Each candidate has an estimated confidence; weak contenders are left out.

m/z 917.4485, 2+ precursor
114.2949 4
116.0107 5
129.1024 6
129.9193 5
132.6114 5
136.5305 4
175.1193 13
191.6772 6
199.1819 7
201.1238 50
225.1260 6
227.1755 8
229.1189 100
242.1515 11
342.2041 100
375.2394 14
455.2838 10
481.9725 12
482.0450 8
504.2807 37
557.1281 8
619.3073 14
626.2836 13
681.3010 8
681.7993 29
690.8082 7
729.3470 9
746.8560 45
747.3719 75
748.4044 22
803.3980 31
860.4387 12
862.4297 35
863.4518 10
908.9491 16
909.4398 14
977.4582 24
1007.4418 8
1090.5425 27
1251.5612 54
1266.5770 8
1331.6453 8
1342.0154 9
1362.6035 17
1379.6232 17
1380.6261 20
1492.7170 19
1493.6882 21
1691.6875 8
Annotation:
175.1193 → y1
375.2394 → y3
504.2807 → y4
619.3073 → y5
862.4297 → y7
977.4582 → y8
1090.5425 → y9
1251.5612 → y10
626.2836 → y10++
1379.6232 → y11
1492.7170 → y12
746.8560 → y12++
803.3980 → y13++
229.1189 → b2
342.2041 → b3
455.2838 → b4
1362.6035 → y11-NH3
681.3010 → y11-H2O++
681.7993 → y11-NH3++
201.1238 → a2
908.9491 → precursor-NH3++
199.1819 → internal LI-CO
227.1755 → internal LI
242.1515 → internal LQ
1380.6261 → y11 iso1
Suggested sequence: DLILQC(cm)LDDKDESIR
Assignment confidence: 0.99
Modifications: carboxymethylation on C6
Chemical formula: C76H128N20O30S
Mass error: -0.1 ppm
Intensity explained: 72%
Bonds covered: 11 of 14
From protein: AP-3 complex subunit delta-1 (AP3D1, O14617)
Position in protein: 343-357
Organism: Homo sapiens
Neutral mass: 1832.882 Da

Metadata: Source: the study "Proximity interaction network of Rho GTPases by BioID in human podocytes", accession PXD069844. Sampled organism(s): Homo sapiens. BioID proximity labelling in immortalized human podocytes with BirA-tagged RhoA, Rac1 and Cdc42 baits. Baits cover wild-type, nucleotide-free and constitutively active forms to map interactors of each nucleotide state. Proteolysis was carried out with trypsin. Measured on Orbitrap Fusion.